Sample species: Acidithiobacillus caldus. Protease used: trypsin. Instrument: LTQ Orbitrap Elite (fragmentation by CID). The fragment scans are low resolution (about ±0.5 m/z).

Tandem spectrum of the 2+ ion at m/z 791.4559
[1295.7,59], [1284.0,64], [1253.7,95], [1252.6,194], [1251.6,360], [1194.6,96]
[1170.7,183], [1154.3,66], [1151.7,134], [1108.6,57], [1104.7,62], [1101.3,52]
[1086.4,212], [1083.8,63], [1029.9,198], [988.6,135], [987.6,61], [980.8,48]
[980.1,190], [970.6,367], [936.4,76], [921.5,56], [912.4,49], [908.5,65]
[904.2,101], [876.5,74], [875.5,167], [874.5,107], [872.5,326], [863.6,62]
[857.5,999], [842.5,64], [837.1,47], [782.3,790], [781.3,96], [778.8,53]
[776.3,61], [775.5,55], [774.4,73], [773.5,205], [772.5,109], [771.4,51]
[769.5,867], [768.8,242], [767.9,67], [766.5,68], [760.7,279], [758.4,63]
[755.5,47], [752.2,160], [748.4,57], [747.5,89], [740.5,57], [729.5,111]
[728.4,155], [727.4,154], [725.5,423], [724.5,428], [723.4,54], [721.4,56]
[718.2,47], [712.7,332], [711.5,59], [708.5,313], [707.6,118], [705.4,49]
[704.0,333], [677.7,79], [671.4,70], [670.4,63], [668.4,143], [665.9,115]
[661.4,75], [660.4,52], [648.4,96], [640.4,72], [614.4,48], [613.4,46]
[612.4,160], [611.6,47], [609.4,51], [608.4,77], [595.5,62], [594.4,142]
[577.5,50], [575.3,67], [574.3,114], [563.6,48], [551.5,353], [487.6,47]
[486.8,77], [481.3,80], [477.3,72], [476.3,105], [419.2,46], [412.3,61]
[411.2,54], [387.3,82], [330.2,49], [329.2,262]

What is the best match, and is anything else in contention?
{"NLALSLLPVTENAAR": "99%"}

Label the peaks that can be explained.
b4 = 412.3; b5-H2O = 481.3; b6-H2O = 594.4; b6 = 612.4; b6 isotope = 613.4; y6 = 661.4; b7-H2O = 707.6; b7-NH3 = 708.5; p-H2O^2+ = 782.3; y8 = 857.5; y9 = 970.6; y10 = 1083.8; b11 = 1151.7; y11 = 1170.7

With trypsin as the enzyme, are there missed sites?
None present.

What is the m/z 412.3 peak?
At m/z 412.3: b4, corresponding to the first 4 residues (NLAL), charge 1+.

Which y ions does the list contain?
y6, y8, y9, y10 and y11.

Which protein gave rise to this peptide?
Fructose-1,6-bisphosphatase (BAE27_14775, A0A1E7YJ03), residues 6 to 20.